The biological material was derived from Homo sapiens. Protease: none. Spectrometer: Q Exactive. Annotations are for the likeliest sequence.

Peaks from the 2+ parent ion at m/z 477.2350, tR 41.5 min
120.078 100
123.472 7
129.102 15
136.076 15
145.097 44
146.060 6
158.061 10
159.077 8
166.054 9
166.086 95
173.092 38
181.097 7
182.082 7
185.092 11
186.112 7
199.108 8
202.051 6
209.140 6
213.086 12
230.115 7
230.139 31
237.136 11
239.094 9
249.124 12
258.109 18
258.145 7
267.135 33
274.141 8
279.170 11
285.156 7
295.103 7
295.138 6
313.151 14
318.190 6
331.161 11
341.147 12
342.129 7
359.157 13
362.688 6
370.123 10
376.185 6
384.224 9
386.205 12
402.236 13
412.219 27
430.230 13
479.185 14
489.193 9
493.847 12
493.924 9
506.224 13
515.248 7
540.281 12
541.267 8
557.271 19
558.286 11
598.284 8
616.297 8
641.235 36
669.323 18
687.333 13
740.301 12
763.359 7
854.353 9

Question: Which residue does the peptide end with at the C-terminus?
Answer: Residue: phenylalanine (F).

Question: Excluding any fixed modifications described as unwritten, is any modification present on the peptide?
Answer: No, nothing to report.

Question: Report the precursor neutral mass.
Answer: The calculation (m/z − 1.00728) × 2 returns 952.455 Da.

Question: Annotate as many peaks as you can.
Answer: 120.08 [imm(F)]; 145.10 [a2]; 159.08 [int. TG]; 166.09 [y1]; 173.09 [b2]; 230.12 [int. ATG]; 249.12 [y2-H2O]; 258.11 [int. QE]; 258.15 [int. TGV]; 267.14 [y2]; 274.14 [b3]; 285.16 [int. GVQ]; 313.15 [b4-H2O]; 331.16 [b4]; 341.15 [int. QET-H2O]; 359.16 [int. QET]; 386.21 [int. TGVQ]; 402.24 [a5]; 412.22 [b5-H2O]; 430.23 [b5]; 506.22 [y4-H2O]; 540.28 [b6-H2O]; 541.27 [b6-NH3]; 558.29 [b6]; 669.32 [b7-H2O]; 687.33 [b7]; 763.36 [y7-H2O]

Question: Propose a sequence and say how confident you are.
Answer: TATGVQETF
Confidence: confident, 99%